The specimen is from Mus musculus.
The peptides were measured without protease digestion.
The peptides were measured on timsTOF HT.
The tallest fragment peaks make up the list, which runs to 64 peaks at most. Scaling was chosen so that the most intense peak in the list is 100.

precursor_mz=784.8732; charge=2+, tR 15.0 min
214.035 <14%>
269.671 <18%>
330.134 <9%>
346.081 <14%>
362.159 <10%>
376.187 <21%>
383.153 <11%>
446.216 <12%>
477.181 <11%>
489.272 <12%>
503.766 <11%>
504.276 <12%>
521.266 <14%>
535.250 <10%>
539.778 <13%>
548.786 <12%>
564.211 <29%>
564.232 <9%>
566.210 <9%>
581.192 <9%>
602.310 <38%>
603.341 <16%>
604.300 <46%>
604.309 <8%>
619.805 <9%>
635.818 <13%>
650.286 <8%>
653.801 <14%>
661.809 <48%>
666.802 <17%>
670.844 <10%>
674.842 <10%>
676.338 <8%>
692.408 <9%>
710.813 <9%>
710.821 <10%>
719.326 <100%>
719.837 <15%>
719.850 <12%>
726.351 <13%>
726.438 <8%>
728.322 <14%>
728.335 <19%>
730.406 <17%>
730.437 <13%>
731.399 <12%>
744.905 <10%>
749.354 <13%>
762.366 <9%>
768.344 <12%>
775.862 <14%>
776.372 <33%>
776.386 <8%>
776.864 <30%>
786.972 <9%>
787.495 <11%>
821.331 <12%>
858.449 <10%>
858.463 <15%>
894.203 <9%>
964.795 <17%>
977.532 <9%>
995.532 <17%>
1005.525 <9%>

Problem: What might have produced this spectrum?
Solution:
#1 MSQVRKQFSDDDL, very high

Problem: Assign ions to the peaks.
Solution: y3 = 362.16, y4 = 477.18, y5 = 564.21, b4 = 446.22, b5 = 602.31, b6 = 730.41, b7 = 858.46, b8 = 1005.53, b10^2 = 604.30, b11^2 = 661.81, b12^2 = 719.33, y7-H2O = 821.33, b12-NH3^2 = 710.81, a8 = 977.53, prec-H2O^2 = 775.86, prec-NH3^2 = 776.37

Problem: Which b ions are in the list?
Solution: b4, b5, b6, b7, b8, b10, b11 and b12.